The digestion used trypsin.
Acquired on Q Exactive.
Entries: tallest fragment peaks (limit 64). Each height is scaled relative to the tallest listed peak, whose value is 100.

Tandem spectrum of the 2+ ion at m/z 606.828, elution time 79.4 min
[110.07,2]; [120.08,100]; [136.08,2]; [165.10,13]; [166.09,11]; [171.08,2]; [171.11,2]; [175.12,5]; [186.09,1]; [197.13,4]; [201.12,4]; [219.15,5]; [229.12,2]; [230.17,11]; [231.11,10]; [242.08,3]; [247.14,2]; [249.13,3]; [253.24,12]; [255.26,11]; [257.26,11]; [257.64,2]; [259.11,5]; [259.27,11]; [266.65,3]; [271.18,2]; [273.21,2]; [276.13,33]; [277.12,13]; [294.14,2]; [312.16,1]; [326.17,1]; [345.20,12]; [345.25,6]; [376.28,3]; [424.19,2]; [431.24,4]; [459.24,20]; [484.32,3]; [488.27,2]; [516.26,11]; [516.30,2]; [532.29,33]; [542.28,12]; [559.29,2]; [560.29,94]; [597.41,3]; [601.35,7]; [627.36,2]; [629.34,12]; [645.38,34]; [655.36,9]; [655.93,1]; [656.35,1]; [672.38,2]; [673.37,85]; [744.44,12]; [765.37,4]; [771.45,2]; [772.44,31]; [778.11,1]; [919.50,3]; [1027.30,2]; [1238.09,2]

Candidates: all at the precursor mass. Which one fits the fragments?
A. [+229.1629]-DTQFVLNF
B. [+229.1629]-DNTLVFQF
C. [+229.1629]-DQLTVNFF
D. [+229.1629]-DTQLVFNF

Choice B, [+229.1629]-DNTLVFQF. The b and y ion matches total 2 for A, 8 for B, 2 for C and 2 for D.

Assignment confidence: 99%
Matched peaks:
ion	m/z
y(1)	166.09
y(2)	294.14
b(1)	345.20
b(2)	459.24
b(3)	560.29
b(4)	673.37
b(5)	772.44
b(6)	919.50
y(2)-H2O	276.13
y(2)-NH3	277.12
y(3)-NH3	424.19
b(3)-H2O	542.28
b(4)-H2O	655.36
a(2)	431.24
a(3)	532.29
a(4)	645.38
a(5)	744.44
internal VF-CO	219.15
internal VF	247.14
imm(F)	120.08
cleaved tag	230.17